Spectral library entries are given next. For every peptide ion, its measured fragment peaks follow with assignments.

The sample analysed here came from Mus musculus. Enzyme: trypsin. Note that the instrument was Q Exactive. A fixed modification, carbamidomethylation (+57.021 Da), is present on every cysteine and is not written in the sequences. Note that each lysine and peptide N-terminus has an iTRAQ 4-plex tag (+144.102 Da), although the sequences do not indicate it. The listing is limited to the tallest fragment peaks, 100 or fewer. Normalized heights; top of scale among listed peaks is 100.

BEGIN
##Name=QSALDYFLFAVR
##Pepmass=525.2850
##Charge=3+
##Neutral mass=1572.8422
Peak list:
- x:104.052 abundance:5.6
- x:110.071 abundance:11.3
- x:120.081 abundance:100.0 ion:imm(F)
- x:130.065 abundance:10.1
- x:136.076 abundance:59.4 ion:imm(Y)
- x:145.109 abundance:15.3 ion:tag ion
- x:158.092 abundance:10.1 ion:y1-NH3
- x:159.092 abundance:23.0
- x:169.134 abundance:11.7
- x:171.113 abundance:3.2 ion:int AV
- x:175.119 abundance:50.3 ion:y1
- x:178.212 abundance:6.2
- x:180.063 abundance:4.7
- x:183.113 abundance:3.4
- x:191.117 abundance:3.3 ion:int FA-CO
- x:197.128 abundance:5.2
- x:199.180 abundance:4.9
- x:201.123 abundance:3.8
- x:207.113 abundance:3.5
- x:213.123 abundance:5.1
- x:219.112 abundance:5.4 ion:int FA
- x:233.165 abundance:12.5 ion:int FL-CO
- x:243.076 abundance:13.8
- x:243.094 abundance:4.1
- x:246.156 abundance:4.1
- x:257.161 abundance:8.7 ion:y2-NH3
- x:258.193 abundance:3.3
- x:260.102 abundance:8.6
- x:261.160 abundance:8.4 ion:int FL
- x:273.168 abundance:7.6 ion:b1
- x:274.187 abundance:5.4 ion:y2
- x:283.144 abundance:3.5
- x:288.201 abundance:5.7
- x:291.214 abundance:36.3
- x:292.179 abundance:4.1
- x:305.161 abundance:4.2
- x:306.090 abundance:5.0
- x:321.627 abundance:4.8
- x:328.197 abundance:5.7 ion:y3-NH3
- x:329.229 abundance:4.8
- x:332.197 abundance:3.2 ion:int LFA
- x:344.141 abundance:3.4
- x:344.170 abundance:3.7
- x:345.224 abundance:24.0 ion:y3
- x:351.111 abundance:4.6
- x:360.199 abundance:3.6 ion:b2
- x:361.198 abundance:14.4
- x:371.134 abundance:14.5
- x:385.149 abundance:3.2
- x:386.150 abundance:3.5
- x:387.242 abundance:4.0
- x:388.230 abundance:6.4
- x:400.176 abundance:3.4
- x:403.242 abundance:5.1 ion:a3
- x:404.298 abundance:5.6
- x:405.259 abundance:6.2
- x:425.262 abundance:7.6
- x:428.298 abundance:9.7
- x:431.237 abundance:22.1 ion:b3
- x:457.255 abundance:7.4
- x:459.308 abundance:3.5
- x:462.143 abundance:6.9
- x:462.281 abundance:3.2
- x:469.288 abundance:5.6
- x:474.281 abundance:13.3 ion:y4-H2O
- x:475.267 abundance:4.1 ion:y4-NH3
- x:492.292 abundance:69.4 ion:y4
- x:496.250 abundance:4.9
- x:519.326 abundance:4.9
- x:538.345 abundance:4.5
- x:544.322 abundance:16.9 ion:b4
- x:549.311 abundance:4.7
- x:558.336 abundance:5.1
- x:575.352 abundance:3.1
- x:587.364 abundance:13.9
- x:605.377 abundance:48.3 ion:y5
- x:624.309 abundance:15.0
- x:625.377 abundance:4.7
- x:626.381 abundance:7.9
- x:642.252 abundance:4.1
- x:642.318 abundance:3.8 ion:b5-NH3
- x:657.345 abundance:3.9
- x:658.348 abundance:5.6
- x:659.348 abundance:85.7 ion:b5
- x:673.374 abundance:6.6
- x:706.370 abundance:3.6
- x:723.396 abundance:3.2
- x:724.379 abundance:3.6
- x:725.384 abundance:6.3
- x:738.459 abundance:3.8
- x:752.446 abundance:19.3 ion:y6
- x:760.398 abundance:5.4
- x:794.414 abundance:11.4 ion:a6
- x:811.454 abundance:3.6
- x:821.431 abundance:5.8
- x:822.415 abundance:32.2 ion:b6
- x:915.512 abundance:3.4 ion:y7
- x:919.367 abundance:3.4
- x:969.480 abundance:7.3 ion:b7
- x:1049.400 abundance:3.5
END
How sure: 0.99

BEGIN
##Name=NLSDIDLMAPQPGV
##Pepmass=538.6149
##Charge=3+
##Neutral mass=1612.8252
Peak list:
- x:101.071 abundance:8.0 ion:imm(Q)
- x:104.053 abundance:11.5 ion:imm(M)
- x:110.071 abundance:8.9
- x:118.086 abundance:4.8 ion:y1
- x:120.081 abundance:17.1
- x:127.086 abundance:3.1 ion:int PG-CO
- x:129.102 abundance:4.4
- x:130.065 abundance:3.3
- x:133.043 abundance:3.2
- x:136.076 abundance:26.1
- x:141.102 abundance:3.4 ion:int AP-CO
- x:145.108 abundance:11.5 ion:tag ion
- x:149.045 abundance:3.8
- x:155.081 abundance:16.2 ion:int PG
- x:158.092 abundance:5.0
- x:159.092 abundance:6.7
- x:169.097 abundance:4.0 ion:int AP
- x:169.134 abundance:13.1
- x:175.108 abundance:7.2 ion:y2
- x:175.119 abundance:20.7
- x:187.108 abundance:2.9
- x:197.129 abundance:7.6
- x:198.124 abundance:9.0 ion:int PQ-CO
- x:201.124 abundance:6.7 ion:int LS
- x:226.119 abundance:51.0 ion:int PQ
- x:228.052 abundance:3.6
- x:229.118 abundance:6.0 ion:int DI
- x:235.108 abundance:3.0
- x:235.144 abundance:2.8
- x:245.130 abundance:2.9 ion:int LM
- x:246.157 abundance:6.1
- x:258.193 abundance:3.0
- x:259.152 abundance:13.6 ion:b1
- x:272.160 abundance:66.0 ion:y3
- x:281.051 abundance:5.2
- x:283.048 abundance:6.5
- x:291.215 abundance:33.4
- x:297.155 abundance:4.8 ion:int APQ
- x:299.062 abundance:4.6
- x:300.061 abundance:4.4
- x:301.058 abundance:5.9
- x:332.677 abundance:3.7
- x:344.241 abundance:3.0 ion:a2
- x:345.226 abundance:3.5
- x:359.216 abundance:3.0
- x:372.236 abundance:10.5 ion:b2
- x:378.246 abundance:3.7
- x:380.193 abundance:3.1 ion:int PQPG
- x:385.256 abundance:3.3
- x:392.263 abundance:3.2
- x:393.225 abundance:3.2
- x:400.232 abundance:3.4
- x:404.299 abundance:16.5
- x:417.035 abundance:6.1
- x:425.729 abundance:3.0
- x:441.258 abundance:6.1 ion:b3-H2O
- x:459.269 abundance:8.7 ion:b3
- x:464.230 abundance:4.1
- x:475.336 abundance:11.5
- x:478.286 abundance:2.9
- x:497.271 abundance:6.2 ion:y5
- x:499.302 abundance:3.8
- x:506.309 abundance:5.7
- x:507.267 abundance:3.0
- x:513.318 abundance:7.4
- x:517.311 abundance:9.6
- x:521.293 abundance:3.0
- x:556.287 abundance:3.9 ion:b4-H2O
- x:568.311 abundance:3.9 ion:y6
- x:573.297 abundance:4.6
- x:574.296 abundance:79.2 ion:b4
- x:593.382 abundance:3.4
- x:600.279 abundance:3.1
- x:605.344 abundance:2.8
- x:635.325 abundance:6.0
- x:638.400 abundance:11.0
- x:644.354 abundance:2.8
- x:664.350 abundance:3.8
- x:687.380 abundance:15.1 ion:b5
- x:713.364 abundance:4.2
- x:715.373 abundance:4.9
- x:732.390 abundance:4.0
- x:737.466 abundance:4.6
- x:748.438 abundance:3.2
- x:779.374 abundance:19.5
- x:784.398 abundance:3.5 ion:b6-H2O
- x:801.409 abundance:3.4
- x:802.407 abundance:100.0 ion:b6
- x:861.523 abundance:3.3
- x:863.430 abundance:4.9
- x:873.390 abundance:4.6
- x:878.441 abundance:5.1
- x:879.478 abundance:4.3
- x:887.496 abundance:4.7 ion:a7
- x:915.490 abundance:26.1 ion:b7
- x:931.580 abundance:3.6
- x:932.563 abundance:7.6
- x:970.447 abundance:3.9
- x:978.544 abundance:2.9
- x:1046.537 abundance:4.7 ion:b8
END
How sure: 0.99